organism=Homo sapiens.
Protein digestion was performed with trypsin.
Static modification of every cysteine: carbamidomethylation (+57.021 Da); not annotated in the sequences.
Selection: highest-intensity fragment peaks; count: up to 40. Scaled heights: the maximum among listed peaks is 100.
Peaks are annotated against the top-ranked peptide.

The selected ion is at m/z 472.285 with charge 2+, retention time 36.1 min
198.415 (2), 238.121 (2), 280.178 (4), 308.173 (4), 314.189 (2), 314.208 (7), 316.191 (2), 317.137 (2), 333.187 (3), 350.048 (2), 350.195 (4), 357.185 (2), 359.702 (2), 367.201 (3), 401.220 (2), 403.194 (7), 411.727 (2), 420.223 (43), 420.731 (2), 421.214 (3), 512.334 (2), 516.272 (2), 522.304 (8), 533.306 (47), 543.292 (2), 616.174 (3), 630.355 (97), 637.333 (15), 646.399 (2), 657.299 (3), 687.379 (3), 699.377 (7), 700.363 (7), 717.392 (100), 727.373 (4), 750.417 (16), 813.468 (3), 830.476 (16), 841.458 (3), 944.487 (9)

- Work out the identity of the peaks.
  333.187 y3, 420.223 y4, 533.306 y5, 630.355 y6, 717.392 y7, 830.476 y8, 314.208 b3, 403.194 y4-NH3, 516.272 y5-NH3, 699.377 y7-H2O, 700.363 y7-NH3, 350.195 y7-H2O++

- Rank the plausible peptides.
  LLSPLSSAR (confidence 99%)